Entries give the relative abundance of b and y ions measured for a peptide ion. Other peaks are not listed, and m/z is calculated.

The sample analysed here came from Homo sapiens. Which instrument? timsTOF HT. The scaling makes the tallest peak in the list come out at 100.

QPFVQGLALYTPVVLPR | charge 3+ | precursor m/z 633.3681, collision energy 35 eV
680.445   100.0 = y6
841.457   19.1 = b8
583.393   18.8 = y5
484.324   17.4 = y4
781.493   16.6 = y7
340.726   15.2 = y6++
944.556   13.3 = y8
385.256   7.0 = y3
657.336   6.8 = b6
954.541   6.8 = b9
770.420   6.7 = b7
621.384   3.8 = y11++
472.255   3.4 = b4
292.200   3.4 = y5++
391.250   3.2 = y7++
373.187   2.8 = b3
1117.604   2.8 = b10
1218.652   2.6 = b11
272.172   2.2 = y2
600.314   1.7 = b5
1057.641   1.5 = y9
1128.678   1.5 = y10

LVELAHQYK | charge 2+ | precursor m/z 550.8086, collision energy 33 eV
575.294   100.0 = y4
646.331   91.5 = y5
438.235   65.4 = y3
342.202   59.0 = b3
759.415   41.5 = y6
888.457   39.9 = y7
954.504   33.0 = b8
791.441   30.9 = b7
987.526   26.6 = y8
663.382   25.5 = b6
310.176   18.6 = y2

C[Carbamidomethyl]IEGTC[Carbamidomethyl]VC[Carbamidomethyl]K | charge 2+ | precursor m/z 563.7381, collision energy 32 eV
667.290   100.0 = y5
966.438   62.0 = y8
724.312   58.0 = y6
566.242   54.0 = y4
274.122   49.0 = b2
853.354   46.0 = y7
307.143   43.0 = y2
406.212   42.0 = y3

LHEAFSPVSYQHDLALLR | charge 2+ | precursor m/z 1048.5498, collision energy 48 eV
685.330   100.0 = b6
401.287   58.8 = y3
451.230   55.1 = b4
598.298   55.1 = b5
288.203   53.7 = y2
1215.648   43.4 = y10
585.408   41.2 = y5
1128.616   41.2 = y9
380.193   39.7 = b3
881.452   37.5 = b8
700.435   36.8 = y6
472.324   33.1 = y4
1645.870   33.1 = y14
1314.716   32.3 = y11
1498.801   28.7 = y13
1624.775   27.9 = b14
837.494   25.7 = y7
1411.769   25.7 = y12
251.150   24.3 = b2
1259.605   24.3 = b11

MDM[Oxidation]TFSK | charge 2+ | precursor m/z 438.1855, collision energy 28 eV
482.261   100.0 = y4
744.323   77.9 = y6
381.213   71.7 = y3
629.296   54.0 = y5
247.075   51.3 = b2

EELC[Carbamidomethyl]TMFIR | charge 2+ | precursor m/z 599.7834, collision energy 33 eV
827.390   100.0 = y6
667.360   55.5 = y5
566.312   51.0 = y4
940.474   41.3 = y7
435.271   32.9 = y3
532.207   32.3 = b4
1069.517   17.4 = y8

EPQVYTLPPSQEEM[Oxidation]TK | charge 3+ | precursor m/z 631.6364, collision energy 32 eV
531.742   100.0 = y9++
454.230   93.5 = b4
718.341   78.3 = b6
653.281   65.2 = y5
1276.609   65.2 = y11
395.196   62.0 = y3
524.238   57.6 = y4
588.284   50.0 = y10++
868.372   42.4 = y7
831.425   40.2 = b7
965.424   38.0 = y8

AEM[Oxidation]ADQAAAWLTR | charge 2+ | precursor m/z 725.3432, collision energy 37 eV
389.251   100.0 = y3
1031.527   61.1 = y9
575.330   57.1 = y4
717.404   52.6 = y6
1102.564   42.6 = y10
276.167   38.9 = y2
788.441   38.0 = y7
916.500   32.6 = y8
733.282   30.9 = b7
646.367   28.0 = y5
348.122   27.4 = b3
534.186   26.0 = b5
804.319   22.9 = b8
662.245   17.7 = b6
419.159   16.3 = b4
875.356   15.1 = b9
1061.436   9.4 = b10
1249.599   9.4 = y11

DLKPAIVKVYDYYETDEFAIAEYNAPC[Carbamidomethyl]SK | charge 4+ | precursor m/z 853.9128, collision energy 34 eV
957.480   100.0 = b16++
839.372   59.0 = y7
638.387   58.3 = b6
491.228   57.5 = y4
562.265   56.7 = y5
1095.536   45.7 = b18++
968.414   42.5 = y8
1131.054   40.9 = b19++
784.922   37.8 = b13++
1152.535   26.8 = y10
1039.451   25.2 = y9

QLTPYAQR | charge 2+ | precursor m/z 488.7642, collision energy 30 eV
634.331   100.0 = y5
735.378   32.2 = y6
537.278   14.2 = y4
848.462   10.4 = y7
674.351   8.8 = b6
374.215   7.7 = y3
343.198   5.1 = b3
303.178   4.7 = y2